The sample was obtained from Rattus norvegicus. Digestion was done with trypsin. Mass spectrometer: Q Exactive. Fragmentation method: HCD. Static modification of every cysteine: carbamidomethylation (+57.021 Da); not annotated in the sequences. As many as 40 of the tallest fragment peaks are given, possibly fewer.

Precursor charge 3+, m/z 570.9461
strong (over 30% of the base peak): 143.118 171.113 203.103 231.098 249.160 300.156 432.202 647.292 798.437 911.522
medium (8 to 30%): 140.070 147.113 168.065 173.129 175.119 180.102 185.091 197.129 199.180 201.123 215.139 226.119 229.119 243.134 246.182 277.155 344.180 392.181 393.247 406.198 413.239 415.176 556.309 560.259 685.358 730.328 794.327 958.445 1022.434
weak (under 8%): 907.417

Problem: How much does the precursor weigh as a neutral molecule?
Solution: Subtract 1.00728 from the m/z and multiply the result by 3: 1709.816 Da.

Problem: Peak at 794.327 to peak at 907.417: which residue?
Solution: They sit 113.090 apart, and that matches leucine or isoleucine (L/I) (residue mass 113.084).

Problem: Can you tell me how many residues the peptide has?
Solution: Number of residues: 14.

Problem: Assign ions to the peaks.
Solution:
- a2, 143.118
- y3, 432.202
- b2, 171.113
- y5, 647.292
- LY-CO internal, 249.160
- b3, 300.156
- y1, 175.119
- LE internal, 243.134
- LE-CO internal, 215.139
- y8, 1022.434
- LY internal, 277.155
- LD-CO internal, 201.123
- y6, 794.327
- y6-CH4SO, 730.328
- y8-CH4SO, 958.445
- YLD internal, 392.181
- y3-NH3, 415.176
- ELY internal, 406.198
- b4, 413.239
- y4, 560.259
- QP internal, 226.119
- LD internal, 229.119
- y7, 907.417

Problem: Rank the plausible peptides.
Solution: GLELYLDLM(+15.99)SQPCR [99%]
Likely interfering peptide: TELLEYFVK [z=2] - y1 147.113, b2 231.098, y2 246.182, b3 344.180, y3 393.247, y4 556.309, y5 685.358, y6 798.437, y7 911.522